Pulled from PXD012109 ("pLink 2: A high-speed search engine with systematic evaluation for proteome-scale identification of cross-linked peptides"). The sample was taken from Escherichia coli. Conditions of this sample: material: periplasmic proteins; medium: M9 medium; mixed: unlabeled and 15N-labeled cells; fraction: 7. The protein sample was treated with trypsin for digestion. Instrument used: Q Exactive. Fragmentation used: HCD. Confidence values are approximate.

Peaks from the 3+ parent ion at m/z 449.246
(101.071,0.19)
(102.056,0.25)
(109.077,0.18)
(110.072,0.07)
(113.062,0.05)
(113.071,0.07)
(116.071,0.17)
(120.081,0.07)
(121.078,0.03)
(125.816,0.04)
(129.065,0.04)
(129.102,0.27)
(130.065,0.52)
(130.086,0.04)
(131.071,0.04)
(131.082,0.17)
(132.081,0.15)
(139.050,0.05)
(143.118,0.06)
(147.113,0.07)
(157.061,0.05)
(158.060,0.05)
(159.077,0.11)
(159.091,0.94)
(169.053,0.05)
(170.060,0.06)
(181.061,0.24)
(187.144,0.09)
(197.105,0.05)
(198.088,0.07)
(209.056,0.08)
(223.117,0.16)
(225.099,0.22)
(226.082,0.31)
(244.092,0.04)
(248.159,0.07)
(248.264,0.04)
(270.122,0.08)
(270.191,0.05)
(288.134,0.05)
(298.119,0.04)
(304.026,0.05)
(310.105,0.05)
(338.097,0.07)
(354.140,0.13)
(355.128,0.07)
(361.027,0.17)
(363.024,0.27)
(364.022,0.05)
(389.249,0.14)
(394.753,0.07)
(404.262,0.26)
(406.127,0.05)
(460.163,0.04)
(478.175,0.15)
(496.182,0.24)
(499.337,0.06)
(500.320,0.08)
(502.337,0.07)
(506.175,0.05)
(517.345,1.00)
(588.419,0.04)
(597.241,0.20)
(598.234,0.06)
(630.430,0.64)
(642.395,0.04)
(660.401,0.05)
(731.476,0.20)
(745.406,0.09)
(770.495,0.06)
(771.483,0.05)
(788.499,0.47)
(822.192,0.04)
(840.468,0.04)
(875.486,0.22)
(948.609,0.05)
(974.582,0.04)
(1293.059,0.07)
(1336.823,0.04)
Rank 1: QNEWGTLLRTK (99%)
Molecular formula: C59H96N18O18
Calculated mass: 1344.7150 Da
Matched intensity: 57%
Bonds covered: 8 of 10
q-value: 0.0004
Protein's organism: Escherichia coli
Measured neutral mass: 1344.716 Da
Order not shown by the fragments: Q1-E3
Fragment annotation:
| m/z | ion |
|---|---|
| 147.113 | y1 |
| 248.159 | y2 |
| 404.262 | y3 |
| 517.345 | y4 |
| 630.430 | y5 |
| 731.476 | y6 |
| 788.499 | y7 |
| 394.753 | y7 2+ |
| 974.582 | y8 |
| 129.102 | y1-H2O |
| 130.086 | y1-NH3 |
| 116.071 | y2-NH3 2+ |
| 499.337 | y4-H2O |
| 500.320 | y4-NH3 |
| 770.495 | y7-H2O |
| 225.099 | b2-H2O |
| 226.082 | b2-NH3 |
| 354.140 | b3-H2O |
| 355.128 | b3-NH3 |
| 597.241 | b5-H2O |
| 101.071 | a1 |
| 131.082 | int GT-CO |
| 159.077 | int GT |
| 244.092 | int NE |
| 270.191 | int LR |
| 102.056 | imm(E) |
| 159.091 | imm(W) |